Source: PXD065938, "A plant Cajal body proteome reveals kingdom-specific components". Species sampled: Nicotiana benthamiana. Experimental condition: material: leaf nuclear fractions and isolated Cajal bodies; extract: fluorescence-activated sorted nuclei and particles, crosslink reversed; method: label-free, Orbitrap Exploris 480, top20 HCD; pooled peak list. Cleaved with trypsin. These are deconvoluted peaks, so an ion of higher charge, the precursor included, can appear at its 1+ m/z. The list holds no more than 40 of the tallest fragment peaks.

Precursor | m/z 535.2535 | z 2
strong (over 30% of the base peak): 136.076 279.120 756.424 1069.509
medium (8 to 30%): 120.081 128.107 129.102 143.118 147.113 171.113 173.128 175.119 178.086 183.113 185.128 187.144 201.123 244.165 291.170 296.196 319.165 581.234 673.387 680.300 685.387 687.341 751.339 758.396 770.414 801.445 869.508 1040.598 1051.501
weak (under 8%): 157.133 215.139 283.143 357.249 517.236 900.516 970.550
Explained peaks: 136.076 immonium Y, 175.119 y1, 178.086 a1, 291.170 a2, 319.165 b2, 517.236 y5-CH4SO, 581.234 y5, 680.300 y6, 687.341 y7-CH4SO, 751.339 y7
Best match: [Acetyl]-YIAVGSM[Oxidation]DR
ID confidence: 65%
Other contenders: other 35%